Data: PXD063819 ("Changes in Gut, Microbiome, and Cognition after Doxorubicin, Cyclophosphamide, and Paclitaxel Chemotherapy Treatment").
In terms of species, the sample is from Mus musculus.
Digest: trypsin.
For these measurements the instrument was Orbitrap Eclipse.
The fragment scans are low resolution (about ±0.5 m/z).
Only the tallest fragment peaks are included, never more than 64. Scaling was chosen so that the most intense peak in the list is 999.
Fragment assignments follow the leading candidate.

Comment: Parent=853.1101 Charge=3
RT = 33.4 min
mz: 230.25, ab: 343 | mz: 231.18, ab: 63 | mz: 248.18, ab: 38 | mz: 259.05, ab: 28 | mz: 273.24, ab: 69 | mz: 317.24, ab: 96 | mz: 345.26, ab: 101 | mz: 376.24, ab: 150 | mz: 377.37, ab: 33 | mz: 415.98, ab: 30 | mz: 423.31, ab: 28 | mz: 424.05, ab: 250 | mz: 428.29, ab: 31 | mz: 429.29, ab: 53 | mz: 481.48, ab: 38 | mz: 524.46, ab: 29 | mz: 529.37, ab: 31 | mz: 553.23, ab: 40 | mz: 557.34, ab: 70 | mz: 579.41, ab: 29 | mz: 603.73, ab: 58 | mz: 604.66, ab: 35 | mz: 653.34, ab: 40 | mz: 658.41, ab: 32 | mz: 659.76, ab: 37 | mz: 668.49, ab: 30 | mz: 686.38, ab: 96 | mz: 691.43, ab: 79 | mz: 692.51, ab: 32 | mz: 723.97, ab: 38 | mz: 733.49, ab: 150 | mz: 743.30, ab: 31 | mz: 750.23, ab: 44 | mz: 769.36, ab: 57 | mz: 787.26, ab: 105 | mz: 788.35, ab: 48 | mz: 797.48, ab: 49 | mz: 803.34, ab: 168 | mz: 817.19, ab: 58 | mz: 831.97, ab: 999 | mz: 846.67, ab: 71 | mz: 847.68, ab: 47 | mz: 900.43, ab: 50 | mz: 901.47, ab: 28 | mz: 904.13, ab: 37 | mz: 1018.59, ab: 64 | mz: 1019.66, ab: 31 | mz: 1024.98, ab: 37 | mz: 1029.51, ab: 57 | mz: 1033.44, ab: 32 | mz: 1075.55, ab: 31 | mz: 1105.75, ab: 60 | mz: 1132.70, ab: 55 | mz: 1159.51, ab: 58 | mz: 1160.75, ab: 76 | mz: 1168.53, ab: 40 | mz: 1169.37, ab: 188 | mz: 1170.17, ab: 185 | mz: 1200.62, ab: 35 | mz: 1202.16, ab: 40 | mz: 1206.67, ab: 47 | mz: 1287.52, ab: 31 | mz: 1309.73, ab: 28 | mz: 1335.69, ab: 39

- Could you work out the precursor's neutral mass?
  It comes to 2556.308 Da, via (m/z − 1.00728) × 3.

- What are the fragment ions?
  317.24: a1; 345.26: b1; 376.24: y1; 377.37: y1 13C; 424.05: y3++; 668.49: y8++; 733.49: y2; 750.23: b4; 797.48: y10++; 846.67: y3; 847.68: y3 13C; 1018.59: y5; 1019.66: y5 13C; 1075.55: b7-H2O; 1105.75: y6; 1206.67: y7; 1335.69: y8

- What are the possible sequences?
  1. (tmt)-DM(ox)EETIEEETSGDLK(tmt)K(tmt)	99%

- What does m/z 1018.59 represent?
  m/z 1018.59: y5, the last 5 residues (GDLKK), charge 1+.

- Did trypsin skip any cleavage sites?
  Missed sites: 1, after K15.

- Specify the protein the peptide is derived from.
  Annexin A13 (Anxa13, Q99JG3), residues 220 to 235.

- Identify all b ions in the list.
  b1 and b4.